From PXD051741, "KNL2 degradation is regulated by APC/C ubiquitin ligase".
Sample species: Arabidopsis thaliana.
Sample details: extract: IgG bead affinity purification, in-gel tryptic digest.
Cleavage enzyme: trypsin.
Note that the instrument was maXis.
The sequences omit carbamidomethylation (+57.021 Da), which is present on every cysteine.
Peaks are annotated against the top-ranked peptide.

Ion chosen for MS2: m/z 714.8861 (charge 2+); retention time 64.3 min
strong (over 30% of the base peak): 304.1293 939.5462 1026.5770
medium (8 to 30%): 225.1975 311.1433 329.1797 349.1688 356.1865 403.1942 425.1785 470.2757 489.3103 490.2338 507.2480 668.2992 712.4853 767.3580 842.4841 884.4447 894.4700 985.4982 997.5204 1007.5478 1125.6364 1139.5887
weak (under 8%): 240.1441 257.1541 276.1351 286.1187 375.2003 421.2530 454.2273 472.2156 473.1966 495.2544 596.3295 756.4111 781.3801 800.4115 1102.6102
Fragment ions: 842.4841 [y7] | 939.5462 [y8] | 470.2757 [y8^2+] | 1026.5770 [y9] | 1125.6364 [y10] | 304.1293 [b2] | 403.1942 [b3] | 490.2338 [b4] | 286.1187 [b2-H2O] | 472.2156 [b4-H2O] | 473.1966 [b4-NH3] | 276.1351 [a2] | 375.2003 [a3]
Best match: [Acetyl]-NFVSPPNMIVIR
P(correct): 0.35
Next best: none
Observed mass: 1427.758 Da